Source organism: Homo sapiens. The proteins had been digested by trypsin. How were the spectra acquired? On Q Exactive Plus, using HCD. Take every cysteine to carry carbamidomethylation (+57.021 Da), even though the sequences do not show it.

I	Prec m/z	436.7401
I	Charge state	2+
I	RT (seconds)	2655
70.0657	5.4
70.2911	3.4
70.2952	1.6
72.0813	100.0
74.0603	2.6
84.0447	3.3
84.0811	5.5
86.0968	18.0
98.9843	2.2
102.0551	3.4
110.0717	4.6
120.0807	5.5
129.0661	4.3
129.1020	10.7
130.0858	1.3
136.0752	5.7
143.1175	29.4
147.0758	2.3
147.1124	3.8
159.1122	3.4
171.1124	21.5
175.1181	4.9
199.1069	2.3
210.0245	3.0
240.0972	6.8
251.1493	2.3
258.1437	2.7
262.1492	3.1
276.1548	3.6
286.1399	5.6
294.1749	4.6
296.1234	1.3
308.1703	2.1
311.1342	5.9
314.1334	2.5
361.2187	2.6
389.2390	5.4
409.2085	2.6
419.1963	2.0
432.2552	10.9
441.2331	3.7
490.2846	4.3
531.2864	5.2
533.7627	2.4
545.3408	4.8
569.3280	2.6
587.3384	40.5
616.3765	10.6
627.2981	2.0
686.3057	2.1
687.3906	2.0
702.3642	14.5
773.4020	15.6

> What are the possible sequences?
VADPTLEK
Confidence: 0.99

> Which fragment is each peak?
70.0657 (Imm-P); 72.0813 (Imm-V); 74.0603 (Imm-T); 84.0447 (Imm-E-H2O); 84.0811 (Imm-K-NH3); 86.0968 (Imm-L/I); 102.0551 (Imm-E); 129.1020 (y1-H2O); 130.0858 (y1-NH3); 143.1175 (a2); 147.1124 (y1); 171.1124 (b2); 199.1069 (int PT); 258.1437 (a3); 276.1548 (y2); 286.1399 (b3); 294.1749 (y5++); 296.1234 (int DPT-H2O); 314.1334 (int DPT); 389.2390 (y3); 441.2331 (int PTLE); 490.2846 (y4); 569.3280 (y5-H2O); 587.3384 (y5); 702.3642 (y6); 773.4020 (y7)